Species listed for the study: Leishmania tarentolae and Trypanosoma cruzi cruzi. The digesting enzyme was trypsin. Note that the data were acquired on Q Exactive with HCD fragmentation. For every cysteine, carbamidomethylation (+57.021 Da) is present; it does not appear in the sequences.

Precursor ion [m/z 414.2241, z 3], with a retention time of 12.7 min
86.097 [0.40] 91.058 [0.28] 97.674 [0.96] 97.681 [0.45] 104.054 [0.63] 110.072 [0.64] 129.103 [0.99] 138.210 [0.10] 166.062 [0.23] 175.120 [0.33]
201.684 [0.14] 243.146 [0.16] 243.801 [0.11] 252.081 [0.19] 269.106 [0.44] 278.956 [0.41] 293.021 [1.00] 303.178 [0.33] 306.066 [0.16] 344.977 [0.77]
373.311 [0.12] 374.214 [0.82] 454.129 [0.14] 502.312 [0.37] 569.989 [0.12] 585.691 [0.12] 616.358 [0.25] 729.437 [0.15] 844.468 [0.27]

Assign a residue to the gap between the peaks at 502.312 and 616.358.
Gap of 114.046 observed, consistent with residue mass 114.043 for asparagine (N).

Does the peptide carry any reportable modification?
Modifications to report: none.

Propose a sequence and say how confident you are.
- MHKDINKAQR	99%

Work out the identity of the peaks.
86.10  immonium L/I
104.05  immonium M
110.07  immonium H
175.12  y1
243.15  y4-NH3^2
269.11  b2
303.18  y2
374.21  y3
502.31  y4
616.36  y5
729.44  y6
844.47  y7

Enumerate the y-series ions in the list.
y1, y2, y3, y4, y5, y6 and y7.

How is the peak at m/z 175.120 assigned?
m/z: 175.120 | Ion: y1 | Description: the last residue (R), charge 1+

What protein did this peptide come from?
Uncharacterized protein (LtaPh_2701800, A0A640KK98, Leishmania tarentolae), residues 133 to 142; the same sequence is also encoded elsewhere (other genes: 2).

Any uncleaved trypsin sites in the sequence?
Cleavage did not occur after K3 and K7; the total is 2.